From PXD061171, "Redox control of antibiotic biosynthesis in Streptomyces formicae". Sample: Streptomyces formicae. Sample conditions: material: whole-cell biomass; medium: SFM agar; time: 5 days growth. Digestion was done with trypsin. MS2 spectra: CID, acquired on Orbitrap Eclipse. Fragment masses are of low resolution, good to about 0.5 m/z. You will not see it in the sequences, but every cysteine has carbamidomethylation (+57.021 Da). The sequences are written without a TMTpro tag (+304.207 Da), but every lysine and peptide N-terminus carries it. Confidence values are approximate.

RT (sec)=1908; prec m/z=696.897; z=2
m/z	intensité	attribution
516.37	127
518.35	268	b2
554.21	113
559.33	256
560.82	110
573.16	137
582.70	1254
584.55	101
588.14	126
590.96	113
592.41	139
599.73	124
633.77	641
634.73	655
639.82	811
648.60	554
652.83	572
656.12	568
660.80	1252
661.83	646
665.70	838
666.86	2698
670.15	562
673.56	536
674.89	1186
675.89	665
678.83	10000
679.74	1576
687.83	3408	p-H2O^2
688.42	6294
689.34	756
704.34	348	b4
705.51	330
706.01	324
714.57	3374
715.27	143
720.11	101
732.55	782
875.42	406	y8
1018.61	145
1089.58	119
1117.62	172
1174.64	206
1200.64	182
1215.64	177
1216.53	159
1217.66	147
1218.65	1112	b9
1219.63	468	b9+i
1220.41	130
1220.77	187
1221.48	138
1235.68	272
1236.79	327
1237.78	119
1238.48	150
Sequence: GRGEVSQVTR 99%
Theoretical neutral mass: 1391.7806 Da
Matched intensity: 13%
Backbone bonds with an ion: 3 of 9
Source protein: Chaperone protein DnaJ (dnaJ, A0ABY3WR11)
Neutral mass: 1391.779 Da
Stretches of unproven order: G1-R2, G3-E4, V5-T9